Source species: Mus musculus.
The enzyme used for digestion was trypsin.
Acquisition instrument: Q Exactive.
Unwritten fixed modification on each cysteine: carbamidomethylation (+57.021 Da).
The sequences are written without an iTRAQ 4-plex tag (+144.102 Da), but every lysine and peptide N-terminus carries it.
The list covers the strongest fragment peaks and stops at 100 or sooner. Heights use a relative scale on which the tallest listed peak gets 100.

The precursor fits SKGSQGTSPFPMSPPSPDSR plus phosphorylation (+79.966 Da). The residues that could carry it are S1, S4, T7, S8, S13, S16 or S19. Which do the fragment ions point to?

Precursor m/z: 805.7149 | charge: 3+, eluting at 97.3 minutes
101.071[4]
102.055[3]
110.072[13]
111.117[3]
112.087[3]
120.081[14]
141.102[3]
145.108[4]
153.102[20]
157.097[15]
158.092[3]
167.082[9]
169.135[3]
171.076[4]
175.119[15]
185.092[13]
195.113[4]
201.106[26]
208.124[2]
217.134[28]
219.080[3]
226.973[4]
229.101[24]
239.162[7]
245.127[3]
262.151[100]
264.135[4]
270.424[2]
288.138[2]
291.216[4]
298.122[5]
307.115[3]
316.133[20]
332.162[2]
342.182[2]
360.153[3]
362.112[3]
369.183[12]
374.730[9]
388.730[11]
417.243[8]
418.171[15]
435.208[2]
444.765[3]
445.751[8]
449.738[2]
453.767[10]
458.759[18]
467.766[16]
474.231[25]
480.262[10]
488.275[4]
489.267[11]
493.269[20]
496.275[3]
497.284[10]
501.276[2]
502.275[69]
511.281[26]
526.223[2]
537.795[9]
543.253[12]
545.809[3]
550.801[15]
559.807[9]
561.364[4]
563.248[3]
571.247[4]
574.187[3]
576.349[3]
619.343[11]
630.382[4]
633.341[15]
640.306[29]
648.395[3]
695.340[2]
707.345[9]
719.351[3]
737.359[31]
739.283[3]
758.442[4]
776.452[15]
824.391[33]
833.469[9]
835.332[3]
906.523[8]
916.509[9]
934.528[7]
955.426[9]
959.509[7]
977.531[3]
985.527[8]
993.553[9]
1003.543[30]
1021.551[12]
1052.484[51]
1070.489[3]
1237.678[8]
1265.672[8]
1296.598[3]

The modification is placed on S16, which gives SKGSQGTSPFPMSPPS[Phospho]PDSR. Placement on S16 fits y7 2+ at 418.171 and y7 at 835.332; placement on S13 does not. With the modification on S16 there is a fit to y2 at 262.151 and y4 at 474.231; with it on S19 there is not. Take y7 2+ at 418.171, b8 2+ at 511.281 and b10 2+ at 633.341: this evidence fits S16 and not S8.

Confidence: 0.99
Explained peaks: {"175.119": "y1", "262.151": "y2", "474.231": "y4", "835.332": "y7", "418.171": "y7 2+", "561.364": "b3", "648.395": "b4", "776.452": "b5", "388.730": "b5 2+", "833.469": "b6", "417.243": "b6 2+", "934.528": "b7", "467.766": "b7 2+", "1021.551": "b8", "511.281": "b8 2+", "559.807": "b9 2+", "1265.672": "b10", "633.341": "b10 2+", "158.092": "y1-NH3", "245.127": "y2-NH3", "360.153": "y3-NH3", "543.253": "y5-H3PO4", "640.306": "y6-H3PO4", "737.359": "y7-H3PO4", "369.183": "y7-H3PO4 2+", "824.391": "y8-H3PO4", "955.426": "y9-H3PO4", "1052.484": "y10-H3PO4", "1296.598": "y12-H3PO4", "630.382": "b4-H2O", "758.442": "b5-H2O", "916.509": "b7-H2O", "458.759": "b7-H2O 2+", "1003.543": "b8-H2O", "502.275": "b8-H2O 2+", "550.801": "b9-H2O 2+", "906.523": "a7", "993.553": "a8", "1237.678": "a10", "157.097": "int(SP-CO)", "167.082": "int(SP-H2O)", "185.092": "int(SP)", "195.113": "int(PP)", "201.106": "int(PM-CO)", "219.080": "int(MS)", "229.101": "int(PM)", "298.122": "int(PMS-H2O)", "316.133": "int(PMS)", "332.162": "int(SPF)", "342.182": "int(PFP)", "362.112": "int(PPS[Phospho])", "101.071": "Imm-Q", "112.087": "Imm-R-NH3", "120.081": "Imm-F", "145.108": "intact tag"}